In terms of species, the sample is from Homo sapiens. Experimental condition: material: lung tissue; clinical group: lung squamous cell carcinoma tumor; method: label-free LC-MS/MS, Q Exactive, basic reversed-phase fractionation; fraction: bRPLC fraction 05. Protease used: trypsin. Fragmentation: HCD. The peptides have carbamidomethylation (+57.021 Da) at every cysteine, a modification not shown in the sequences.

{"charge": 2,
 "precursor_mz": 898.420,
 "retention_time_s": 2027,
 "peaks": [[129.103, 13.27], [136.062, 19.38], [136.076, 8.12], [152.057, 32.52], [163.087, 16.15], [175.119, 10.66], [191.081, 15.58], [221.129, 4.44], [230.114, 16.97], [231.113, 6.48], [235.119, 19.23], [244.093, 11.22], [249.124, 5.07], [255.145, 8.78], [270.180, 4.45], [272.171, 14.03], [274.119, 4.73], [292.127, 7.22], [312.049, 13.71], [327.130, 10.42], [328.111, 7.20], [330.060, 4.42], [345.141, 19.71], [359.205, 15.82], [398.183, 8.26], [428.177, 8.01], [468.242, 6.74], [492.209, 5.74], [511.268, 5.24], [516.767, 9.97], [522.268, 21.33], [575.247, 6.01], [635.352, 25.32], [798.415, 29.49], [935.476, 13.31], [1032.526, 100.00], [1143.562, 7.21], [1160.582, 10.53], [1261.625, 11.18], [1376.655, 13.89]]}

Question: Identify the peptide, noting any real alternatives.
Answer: [Carbamyl]-FTQDTQPHYIYSPR [confident]

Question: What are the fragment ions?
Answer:
136.076,imm(Y)
163.087,a(1)
175.119,y(1)
191.081,b(1)
230.114,internal TQ
235.119,internal PH
244.093,internal QD
255.145,y(2)-NH3
272.171,y(2)
274.119,b(2)-H2O
292.127,b(2)
327.130,internal TQD-H2O
345.141,internal TQD
359.205,y(3)
398.183,internal PHY
468.242,y(7)++
511.268,internal PHYI
516.767,y(8)++
522.268,y(4)
635.352,y(5)
798.415,y(6)
935.476,y(7)
1032.526,y(8)
1143.562,y(9)-NH3
1160.582,y(9)
1261.625,y(10)
1376.655,y(11)

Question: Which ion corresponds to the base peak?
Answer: The peak at m/z 1032.526 is assigned to y(8), which represents the last 8 residues (PHYIYSPR), charge 1+.

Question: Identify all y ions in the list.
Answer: y1, y2, y3, y4, y5, y6, y7, y8, y9, y10 and y11.